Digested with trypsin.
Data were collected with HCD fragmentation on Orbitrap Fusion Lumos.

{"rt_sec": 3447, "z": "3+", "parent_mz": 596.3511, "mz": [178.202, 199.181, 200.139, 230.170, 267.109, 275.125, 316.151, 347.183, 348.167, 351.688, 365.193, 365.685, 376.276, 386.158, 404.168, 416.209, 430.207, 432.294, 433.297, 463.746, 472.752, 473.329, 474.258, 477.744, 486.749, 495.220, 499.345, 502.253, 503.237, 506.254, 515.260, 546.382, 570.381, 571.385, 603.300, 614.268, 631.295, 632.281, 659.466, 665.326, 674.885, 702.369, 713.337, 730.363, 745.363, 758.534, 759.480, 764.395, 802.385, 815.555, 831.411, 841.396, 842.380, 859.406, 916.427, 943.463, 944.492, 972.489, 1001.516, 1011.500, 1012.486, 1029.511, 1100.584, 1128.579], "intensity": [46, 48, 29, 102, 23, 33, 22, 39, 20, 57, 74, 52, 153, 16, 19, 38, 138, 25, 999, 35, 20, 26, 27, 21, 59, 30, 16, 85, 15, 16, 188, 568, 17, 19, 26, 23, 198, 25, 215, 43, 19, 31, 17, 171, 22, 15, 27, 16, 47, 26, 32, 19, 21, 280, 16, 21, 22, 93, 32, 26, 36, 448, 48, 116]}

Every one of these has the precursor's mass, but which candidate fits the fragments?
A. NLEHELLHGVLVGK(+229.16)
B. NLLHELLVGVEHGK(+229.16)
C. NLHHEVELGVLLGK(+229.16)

C: NLHHEVELGVLLGK(+229.16). The b and y ion matches total 2 for A, 2 for B and 19 for C.

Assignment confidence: 0.99
Fragment annotation: 200.139 a2 | 230.170 whole tag | 267.109 int HE | 275.125 int HH | 316.151 b5²⁺ | 347.183 b3-H2O | 348.167 b3-NH3 | 365.193 b3 | 365.685 b6²⁺ | 376.276 y1 | 386.158 int HHE-H2O | 404.168 int HHE | 430.207 b7²⁺ | 433.297 y2 | 474.258 a4 | 477.744 b8-H2O²⁺ | 486.749 b8²⁺ | 495.220 int HEVE | 502.253 b4 | 503.237 int HHEV | 506.254 b9-H2O²⁺ | 515.260 b9²⁺ | 546.382 y3 | 603.300 a5 | 614.268 b5-NH3 | 631.295 b5 | 659.466 y4 | 702.369 a6 | 713.337 b6-NH3 | 730.363 b6 | 758.534 y5 | 815.555 y6 | 831.411 a7 | 841.396 b7-H2O | 842.380 b7-NH3 | 859.406 b7 | 944.492 a8 | 972.489 b8 | 1001.516 a9 | 1011.500 b9-H2O | 1012.486 b9-NH3 | 1029.511 b9 | 1100.584 a10 | 1128.579 b10